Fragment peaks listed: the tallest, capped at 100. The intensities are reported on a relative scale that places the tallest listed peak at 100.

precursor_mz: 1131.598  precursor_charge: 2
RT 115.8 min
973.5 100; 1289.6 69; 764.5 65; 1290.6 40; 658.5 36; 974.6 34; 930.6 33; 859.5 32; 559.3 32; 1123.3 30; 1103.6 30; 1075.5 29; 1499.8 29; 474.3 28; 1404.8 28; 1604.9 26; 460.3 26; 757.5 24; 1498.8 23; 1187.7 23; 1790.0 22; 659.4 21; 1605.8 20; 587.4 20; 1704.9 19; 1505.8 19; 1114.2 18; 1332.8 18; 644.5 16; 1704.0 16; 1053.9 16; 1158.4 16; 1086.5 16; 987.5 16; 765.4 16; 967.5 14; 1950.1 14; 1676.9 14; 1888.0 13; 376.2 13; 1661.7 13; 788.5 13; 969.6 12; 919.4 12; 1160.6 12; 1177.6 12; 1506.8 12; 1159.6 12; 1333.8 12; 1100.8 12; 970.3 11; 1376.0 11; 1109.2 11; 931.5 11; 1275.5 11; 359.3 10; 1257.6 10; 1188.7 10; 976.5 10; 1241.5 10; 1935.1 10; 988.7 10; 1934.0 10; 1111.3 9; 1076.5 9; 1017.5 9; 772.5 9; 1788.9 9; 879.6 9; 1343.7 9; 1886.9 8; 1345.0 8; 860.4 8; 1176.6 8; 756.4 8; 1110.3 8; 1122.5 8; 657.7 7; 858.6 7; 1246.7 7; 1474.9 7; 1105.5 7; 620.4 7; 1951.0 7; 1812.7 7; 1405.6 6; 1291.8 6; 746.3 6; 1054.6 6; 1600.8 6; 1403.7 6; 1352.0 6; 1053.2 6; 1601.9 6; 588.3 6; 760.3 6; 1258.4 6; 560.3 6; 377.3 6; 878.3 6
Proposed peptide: (tmt)-VMVVVTDGESHDGSMLK(tmt)
Certainty: 99%
Alternative assignments: none in contention
Modified residues: a TMT 6/10/11-plex tag on the N-terminus and a TMT 6/10/11-plex tag on K17; Elemental formula: C91[13C]8H166N22[15N]2O31S2; Calculated monoisotopic mass: 2261.1801 Da; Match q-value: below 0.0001; From protein: Integrin alpha-2 (ITGA2, P17301); Neutral mass: 2261.181 Da
Fragment ions: b7+ = 973.5 | y10+ = 1289.6 | y5+ = 764.5 | y10+ M+1 = 1290.6 | b4+ = 658.5 | b7+ M+1 = 974.6 | b3+ = 559.3 | y8+ = 1103.6 | y11+ = 1404.8 | y13+ = 1604.9 | b2+ = 460.3 | b5+ = 757.5 | b12+ = 1498.8 | y13+ M+1 = 1605.8 | y14+ M+1 = 1704.9 | y12+ = 1505.8 | y14+ = 1704.0 | y5+ M+1 = 765.4 | y16++ = 967.5 | y1+ = 376.2 | y12+ M+1 = 1506.8 | y1-NH3+ = 359.3 | y16+ M+1 = 1935.1 | y16+ = 1934.0 | y6+ = 879.6 | b16+ = 1886.9 | parent-H2O++ = 1122.5 | b6+ = 858.6 | b10+ = 1246.7 | y3+ = 620.4 | y11+ M+1 = 1405.6 | b3+ M+1 = 560.3

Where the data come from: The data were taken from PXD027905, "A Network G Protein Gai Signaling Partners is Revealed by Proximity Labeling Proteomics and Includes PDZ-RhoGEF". The sample originates from Homo sapiens. The sample was digested using trypsin. Instrument = Orbitrap Fusion; fragmentation = CID. Fragment masses are of low resolution, good to about 0.5 m/z.